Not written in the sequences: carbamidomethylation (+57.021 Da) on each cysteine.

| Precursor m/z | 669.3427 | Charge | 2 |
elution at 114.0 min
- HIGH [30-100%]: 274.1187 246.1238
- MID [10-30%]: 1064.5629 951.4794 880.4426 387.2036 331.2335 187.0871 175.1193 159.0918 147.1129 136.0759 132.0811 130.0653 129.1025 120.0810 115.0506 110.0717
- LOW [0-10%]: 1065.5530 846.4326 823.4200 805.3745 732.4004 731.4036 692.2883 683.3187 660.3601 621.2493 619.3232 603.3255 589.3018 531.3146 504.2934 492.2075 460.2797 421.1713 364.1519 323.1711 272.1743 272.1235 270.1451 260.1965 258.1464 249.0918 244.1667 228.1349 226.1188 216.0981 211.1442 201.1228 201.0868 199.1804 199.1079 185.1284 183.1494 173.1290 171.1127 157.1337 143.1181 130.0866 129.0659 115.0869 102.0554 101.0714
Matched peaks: 101.0714 AG-CO internal, 102.0554 E immonium, 129.0659 AG internal, 129.1025 y1-H2O, 130.0866 y1-NH3, 136.0759 Y immonium, 147.1129 y1, 157.1337 LA-CO internal, 159.0918 W immonium, 185.1284 LA internal, 201.0868 EA internal, 246.1238 a2, 260.1965 y2, 272.1235 AEA internal, 274.1187 b2, 331.2335 y3, 364.1519 YEA internal, 387.2036 b3, 421.1713 AGYE internal, 460.2797 y4, 531.3146 y5, 660.3601 y6, 823.4200 y7, 880.4426 y8, 951.4794 y9, 1064.5629 y10
Best match: SWLAGYEAEAIK [near certain]
Modified residues: none
Molecular formula: C62H92N14O19
Precursor mass error: +3.4 ppm
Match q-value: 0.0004
Species: Caenorhabditis elegans
Residues whose order the peaks leave open: S1-W2

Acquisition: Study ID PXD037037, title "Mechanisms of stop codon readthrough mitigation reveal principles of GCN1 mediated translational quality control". Species listed for the study: Caenorhabditis elegans and Homo sapiens. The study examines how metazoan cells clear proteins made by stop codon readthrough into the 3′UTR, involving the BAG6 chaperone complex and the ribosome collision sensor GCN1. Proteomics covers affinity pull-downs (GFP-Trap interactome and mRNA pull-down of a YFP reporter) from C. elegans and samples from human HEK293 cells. The proteins had been digested by trypsin. Mass spectrometer: Q Exactive HF. Fragmentation method: HCD.